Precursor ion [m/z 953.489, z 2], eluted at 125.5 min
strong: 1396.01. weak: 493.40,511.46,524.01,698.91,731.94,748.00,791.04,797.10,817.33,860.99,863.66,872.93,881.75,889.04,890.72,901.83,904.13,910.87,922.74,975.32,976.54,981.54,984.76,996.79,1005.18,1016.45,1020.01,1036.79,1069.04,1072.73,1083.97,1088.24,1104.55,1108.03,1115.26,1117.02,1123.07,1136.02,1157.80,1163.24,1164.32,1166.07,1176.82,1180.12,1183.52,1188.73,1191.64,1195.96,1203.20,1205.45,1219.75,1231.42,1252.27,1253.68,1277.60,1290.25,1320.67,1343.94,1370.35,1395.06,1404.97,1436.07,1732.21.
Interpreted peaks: {"y8": 922.74, "y9": 1036.79, "y10": 1136.02, "y12": 1396.01, "y13++": 748.00, "b5": 511.46, "b9": 984.76, "b13": 1404.97, "b16": 1732.21, "y16-H2O++": 889.04, "b5-H2O": 493.40}
Putative peptide: [Gln->pyro-Glu]-QNVSVPYVNVTGYVDLR 99%
Modifications: cyclisation to pyroglutamate on the N-terminus
Chemical formula: C86H132N22O27
Theoretical neutral mass: 1904.9632 Da
Matched intensity: 38%
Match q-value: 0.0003
From protein: Translation initiation factor 2 subunit alpha (eif2a, A0A558G7Y3)
Location: 166-182
Species: Haloferax volcanii
Observed mass: 1904.963 Da
Residues the ladder does not order: Q1-S4, P6-Y7, V10-Y13, V14-L16

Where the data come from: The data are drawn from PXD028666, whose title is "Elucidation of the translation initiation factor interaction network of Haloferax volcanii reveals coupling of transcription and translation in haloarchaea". The sample was obtained from Haloferax volcanii. Enzyme used for proteolysis: trypsin. MS2 spectra: CID, acquired on LTQ Orbitrap Velos. MS2 resolution: low (0.5 m/z tolerance).